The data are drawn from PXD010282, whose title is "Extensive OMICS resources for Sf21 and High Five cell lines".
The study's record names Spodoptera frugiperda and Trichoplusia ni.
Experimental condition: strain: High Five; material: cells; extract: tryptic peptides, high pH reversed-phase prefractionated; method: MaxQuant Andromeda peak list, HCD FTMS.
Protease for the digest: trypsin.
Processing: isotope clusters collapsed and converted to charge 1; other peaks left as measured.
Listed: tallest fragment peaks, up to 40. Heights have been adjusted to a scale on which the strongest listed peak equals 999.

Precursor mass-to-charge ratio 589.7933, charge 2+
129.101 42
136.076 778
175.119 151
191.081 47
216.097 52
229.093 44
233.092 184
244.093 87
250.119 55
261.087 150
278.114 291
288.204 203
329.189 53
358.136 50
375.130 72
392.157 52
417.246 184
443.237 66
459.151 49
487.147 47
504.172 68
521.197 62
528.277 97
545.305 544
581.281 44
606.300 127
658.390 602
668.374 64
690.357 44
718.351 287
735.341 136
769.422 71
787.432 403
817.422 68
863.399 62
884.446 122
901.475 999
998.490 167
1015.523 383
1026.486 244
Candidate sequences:
* YNNEIQELR, almost certain
Mass error: -0.6 ppm | Matched intensity: 79% | Backbone bonds with an ion: 8 of 8 | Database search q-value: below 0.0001 | Taxon: Trichoplusia ni | Residues the ladder does not order: none
Peak labels: 136.08 = imm(Y) | 175.12 = y1 | 216.10 = internal-NE-28 | 229.09 = internal-NN | 244.09 = internal-NE | 250.12 = a2 | 261.09 = b2-17 | 278.11 = b2 | 288.20 = y2 | 358.14 = internal-NNE | 375.13 = b3-17 | 392.16 = b3 | 417.25 = y3 | 504.17 = b4-17 | 521.20 = b4 | 528.28 = y4-17 | 545.31 = y4 | 581.28 = p-17^2 | 658.39 = y5 | 769.42 = y6-18 | 787.43 = y6 | 884.45 = y7-17 | 901.48 = y7 | 998.49 = y8-17 | 1015.52 = y8